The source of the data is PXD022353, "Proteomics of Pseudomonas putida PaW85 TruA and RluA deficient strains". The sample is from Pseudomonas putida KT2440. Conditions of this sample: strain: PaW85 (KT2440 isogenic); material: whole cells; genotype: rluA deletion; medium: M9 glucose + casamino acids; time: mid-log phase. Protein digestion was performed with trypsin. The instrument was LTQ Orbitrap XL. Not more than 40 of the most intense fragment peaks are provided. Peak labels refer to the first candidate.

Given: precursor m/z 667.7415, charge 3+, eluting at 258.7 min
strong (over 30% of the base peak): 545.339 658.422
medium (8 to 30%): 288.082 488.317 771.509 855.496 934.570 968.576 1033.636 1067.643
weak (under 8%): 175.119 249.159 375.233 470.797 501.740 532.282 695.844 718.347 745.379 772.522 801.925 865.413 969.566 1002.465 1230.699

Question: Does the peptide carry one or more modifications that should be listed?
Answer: No, there is none to report.

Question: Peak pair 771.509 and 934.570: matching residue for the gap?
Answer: Gap of 163.061 observed, consistent with residue mass 163.063 for tyrosine (Y).

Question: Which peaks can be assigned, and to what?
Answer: 175.119 -> y1 +R; 375.233 -> y3 +VT; 488.317 -> y4 +L; 545.339 -> y5 +G; 658.422 -> y6 +L; 771.509 -> y7 +L; 934.570 -> y8 +Y; 1033.636 -> y9 +V; 855.496 -> b8; 968.576 -> b9 +I; 1067.643 -> b10 +V; 1230.699 -> b11 +Y

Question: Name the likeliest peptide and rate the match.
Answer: {"IKVITENGIVYLLGLVTR": "99%"}

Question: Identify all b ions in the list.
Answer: b8, b9, b10 and b11.

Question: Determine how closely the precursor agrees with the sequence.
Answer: The mass error is -0.4 ppm, as the calculated m/z is 667.7417.

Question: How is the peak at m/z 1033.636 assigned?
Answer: The ion y9 gives the peak at m/z 1033.636; it corresponds to the last 9 residues (VYLLGLVTR), charge 1+.

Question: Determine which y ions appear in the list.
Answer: y1, y3, y4, y5, y6, y7, y8 and y9.